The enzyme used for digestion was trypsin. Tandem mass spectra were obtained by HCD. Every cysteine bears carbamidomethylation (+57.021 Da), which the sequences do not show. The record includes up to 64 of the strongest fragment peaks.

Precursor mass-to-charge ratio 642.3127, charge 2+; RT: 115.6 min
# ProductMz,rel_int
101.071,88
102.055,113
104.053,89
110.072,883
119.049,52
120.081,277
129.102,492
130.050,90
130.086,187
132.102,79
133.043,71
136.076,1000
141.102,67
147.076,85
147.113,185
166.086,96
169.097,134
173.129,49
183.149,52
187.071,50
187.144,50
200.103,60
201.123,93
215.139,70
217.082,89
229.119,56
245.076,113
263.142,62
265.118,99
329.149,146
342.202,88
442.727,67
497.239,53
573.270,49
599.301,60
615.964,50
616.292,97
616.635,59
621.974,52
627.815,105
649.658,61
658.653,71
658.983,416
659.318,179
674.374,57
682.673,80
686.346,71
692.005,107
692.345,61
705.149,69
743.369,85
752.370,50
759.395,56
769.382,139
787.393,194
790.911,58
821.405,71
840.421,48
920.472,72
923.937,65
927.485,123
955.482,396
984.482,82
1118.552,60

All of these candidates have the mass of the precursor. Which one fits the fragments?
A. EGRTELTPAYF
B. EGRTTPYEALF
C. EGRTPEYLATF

Answer: A, EGRTELTPAYF.

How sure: 0.90
Explained peaks:
136.076  Imm-Y
955.482  b9
120.081  Imm-F
787.393  b7
329.149  y2
769.382  b7-18
927.485  a9
102.055  a1
166.086  y1
686.346  b6
442.727  b8(2+)
1118.552  b10
759.395  a7
497.239  y4
187.071  b2